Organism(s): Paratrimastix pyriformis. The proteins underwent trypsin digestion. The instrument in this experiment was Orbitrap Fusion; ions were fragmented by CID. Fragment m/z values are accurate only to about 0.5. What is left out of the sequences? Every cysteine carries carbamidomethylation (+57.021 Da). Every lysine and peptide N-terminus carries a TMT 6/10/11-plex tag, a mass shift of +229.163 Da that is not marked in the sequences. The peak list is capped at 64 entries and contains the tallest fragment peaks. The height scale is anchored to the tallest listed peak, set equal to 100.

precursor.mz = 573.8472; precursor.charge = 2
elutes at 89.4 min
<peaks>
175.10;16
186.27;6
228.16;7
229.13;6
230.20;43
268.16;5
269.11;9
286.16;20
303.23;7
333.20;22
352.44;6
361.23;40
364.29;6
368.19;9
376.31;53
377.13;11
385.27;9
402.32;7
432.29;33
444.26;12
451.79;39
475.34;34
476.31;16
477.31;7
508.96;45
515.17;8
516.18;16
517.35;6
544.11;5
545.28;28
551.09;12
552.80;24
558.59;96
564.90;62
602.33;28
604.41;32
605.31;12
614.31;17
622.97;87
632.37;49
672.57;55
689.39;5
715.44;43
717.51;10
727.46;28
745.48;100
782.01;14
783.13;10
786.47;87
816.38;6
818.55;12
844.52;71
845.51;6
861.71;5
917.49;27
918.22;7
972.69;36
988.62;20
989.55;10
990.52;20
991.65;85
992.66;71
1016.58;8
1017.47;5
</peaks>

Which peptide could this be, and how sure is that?
MALSIVQR
Match confidence: 99%

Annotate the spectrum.
  175.10 y1
  303.23 y2
  402.32 y3
  602.33 y5
  715.44 y6
  786.47 y7
  361.23 b1
  432.29 b2
  545.28 b3
  632.37 b4
  745.48 b5
  844.52 b6
  972.69 b7
  286.16 y2-NH3
  385.27 y3-NH3
  614.31 b4-H2O
  727.46 b5-H2O
  333.20 a1
  564.90 p-H2O++
  845.51 b6 M+1